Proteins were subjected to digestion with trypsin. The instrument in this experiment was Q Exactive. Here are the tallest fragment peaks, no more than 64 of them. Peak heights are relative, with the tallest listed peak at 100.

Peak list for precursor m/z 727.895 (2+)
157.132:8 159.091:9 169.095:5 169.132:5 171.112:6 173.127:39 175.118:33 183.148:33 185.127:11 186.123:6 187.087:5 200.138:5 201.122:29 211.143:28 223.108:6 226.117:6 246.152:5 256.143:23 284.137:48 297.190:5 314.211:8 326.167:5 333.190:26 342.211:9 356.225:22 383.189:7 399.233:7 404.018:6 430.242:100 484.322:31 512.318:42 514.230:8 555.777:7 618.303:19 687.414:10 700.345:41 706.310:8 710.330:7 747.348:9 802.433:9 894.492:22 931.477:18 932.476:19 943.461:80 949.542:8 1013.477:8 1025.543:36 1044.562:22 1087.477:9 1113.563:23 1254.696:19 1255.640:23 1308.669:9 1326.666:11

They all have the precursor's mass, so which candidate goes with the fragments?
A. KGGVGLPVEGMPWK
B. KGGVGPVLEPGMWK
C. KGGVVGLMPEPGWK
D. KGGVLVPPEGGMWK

KGGVGLPVEGMPWK, listed as A. For the b and y ions, the match counts are 14 for A, 9 for B, 6 for C and 6 for D.

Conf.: 0.99
What each peak is:
430.242	y3
943.461	y8
284.137	internal PW
512.318	b6
1025.543	b11
183.148	internal LP-CO
484.322	a6
211.143	internal LP
333.190	y2
256.143	internal PW-CO
1113.563	y10
894.492	b10
618.303	y5
1326.666	y13
1308.669	b13
342.211	b4
747.348	y6
159.091	imm. W
514.230	internal PVEGM
383.189	internal PVEG
399.233	b5
171.112	internal GL
186.123	b2
226.117	b3-NH3
326.167	internal PVE
169.095	b2-NH3